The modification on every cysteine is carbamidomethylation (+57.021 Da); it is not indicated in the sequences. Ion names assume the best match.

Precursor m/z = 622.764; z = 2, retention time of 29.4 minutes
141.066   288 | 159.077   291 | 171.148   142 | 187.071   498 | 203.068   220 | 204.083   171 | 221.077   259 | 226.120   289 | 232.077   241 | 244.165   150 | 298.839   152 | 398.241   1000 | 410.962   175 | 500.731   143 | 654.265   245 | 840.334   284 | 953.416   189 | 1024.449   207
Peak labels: {"y2 +DS": 221.08, "b2 +GE": 187.07, "b7": 840.33, "b8 +L": 953.42, "b9 +A": 1024.45, "y2-H2O": 203.07, "a2": 159.08}
Peptide: GELDCHQLADS, probability 90%
Modified residues: only the fixed ones; Molecular formula: C49H77N15O21S; Theoretical neutral mass: 1243.5139 Da; Cleavages seen: 4 of 10; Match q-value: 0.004; Organism: Homo sapiens; Observed mass: 1243.513 Da; Peptide ends: one end was not made by the enzyme; Residues the ladder does not order: G1-E2, L3-Q7, D10-S11

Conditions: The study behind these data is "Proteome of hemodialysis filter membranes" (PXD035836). The origin of the sample is Homo sapiens. The digestion used trypsin. Fragmentation mode: HCD.